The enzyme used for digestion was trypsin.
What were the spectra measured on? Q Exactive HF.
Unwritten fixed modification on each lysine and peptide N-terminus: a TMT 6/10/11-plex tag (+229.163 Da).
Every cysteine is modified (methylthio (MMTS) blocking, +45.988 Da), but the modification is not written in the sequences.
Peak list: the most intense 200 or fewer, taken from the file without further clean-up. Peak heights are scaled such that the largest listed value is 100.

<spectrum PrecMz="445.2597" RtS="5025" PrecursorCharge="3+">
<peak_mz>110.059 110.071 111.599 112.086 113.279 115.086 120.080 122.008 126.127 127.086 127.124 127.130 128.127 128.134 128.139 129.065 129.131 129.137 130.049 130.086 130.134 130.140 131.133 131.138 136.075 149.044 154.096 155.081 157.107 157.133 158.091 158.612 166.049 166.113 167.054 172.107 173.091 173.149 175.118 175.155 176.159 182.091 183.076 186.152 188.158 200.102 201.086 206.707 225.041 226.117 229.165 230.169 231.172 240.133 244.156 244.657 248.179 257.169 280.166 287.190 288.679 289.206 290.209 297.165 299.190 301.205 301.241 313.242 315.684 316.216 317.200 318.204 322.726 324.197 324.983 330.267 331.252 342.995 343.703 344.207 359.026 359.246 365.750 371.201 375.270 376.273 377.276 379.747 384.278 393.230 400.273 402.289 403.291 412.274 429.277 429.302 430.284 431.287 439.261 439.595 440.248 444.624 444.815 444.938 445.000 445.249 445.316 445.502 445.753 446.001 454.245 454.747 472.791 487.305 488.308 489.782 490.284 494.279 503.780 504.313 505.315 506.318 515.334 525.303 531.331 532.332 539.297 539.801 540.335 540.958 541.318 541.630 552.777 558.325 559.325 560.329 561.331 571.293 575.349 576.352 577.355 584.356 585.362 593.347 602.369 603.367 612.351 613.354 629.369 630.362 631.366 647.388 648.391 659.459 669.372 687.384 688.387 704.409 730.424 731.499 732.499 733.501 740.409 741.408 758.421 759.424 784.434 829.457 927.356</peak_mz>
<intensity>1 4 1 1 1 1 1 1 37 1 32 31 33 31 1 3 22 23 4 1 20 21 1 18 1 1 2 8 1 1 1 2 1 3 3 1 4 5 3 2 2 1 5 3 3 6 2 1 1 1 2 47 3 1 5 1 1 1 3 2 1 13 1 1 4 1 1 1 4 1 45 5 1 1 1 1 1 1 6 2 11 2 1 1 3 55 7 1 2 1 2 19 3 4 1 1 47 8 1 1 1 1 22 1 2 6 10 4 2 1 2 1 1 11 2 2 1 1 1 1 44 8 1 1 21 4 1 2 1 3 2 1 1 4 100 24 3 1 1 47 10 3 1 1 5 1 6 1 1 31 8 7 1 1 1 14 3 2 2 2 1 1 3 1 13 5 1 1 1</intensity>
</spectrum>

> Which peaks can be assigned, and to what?
b3 559.325, y1 376.273, whole tag 230.169, y3 576.352, b2 430.284, b1 317.200, y2 505.315, tag reporter 126.127, tag reporter 128.127, tag reporter 127.124, tag reporter 128.134, tag reporter 127.130, b4 630.362, b3 iso1 560.329, tag reporter 129.137, tag reporter 129.131, a3 531.331, tag reporter 130.140, tag reporter 130.134, a2 402.289, tag reporter 131.138, y4-NH3 687.384, b5 758.421, a1 289.206, y2-H2O 487.305, y3 iso1 577.355, b2 iso1 431.287, b4 iso1 631.366, y2 iso1 506.318, y1 iso1 377.276, AQ internal 200.102, b4-H2O 612.351, y4-H2O²⁺ 343.703, b1 iso1 318.204, EA-H2O internal 183.076, a4 602.369, b5 iso1 759.424, y2-H2O²⁺ 244.156, a3 iso1 532.332, EA-CO internal 173.091, b2-H2O 412.274, whole tag iso1 231.172, b3 iso2 561.331, a2 iso1 403.291, y4-NH3 iso1 688.387, b5-H2O 740.409, y3-NH3²⁺ 280.166, EA internal 201.086, y4-H2O²⁺ iso1 344.207, y4 704.409, a5 730.424, y1-NH3 359.246, y2-H2O iso1 488.308, b3-H2O 541.318, AQ-CO internal 172.107, tag reporter 128.139, b4-H2O iso1 613.354, b6 829.457, y3²⁺ 288.679, b5-H2O iso1 741.408, tag reporter 131.133, y2-H2O²⁺ iso1 244.657, a4 iso1 603.367, a1 iso1 290.209

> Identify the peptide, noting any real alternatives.
SLEAQAEK
Probability: 0.99

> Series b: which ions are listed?
b1, b2, b3, b4, b5 and b6.

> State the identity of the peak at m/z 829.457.
The m/z 829.457 peak is b6, meaning the first 6 residues (SLEAQA), charge 1+.

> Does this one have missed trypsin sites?
Zero missed sites.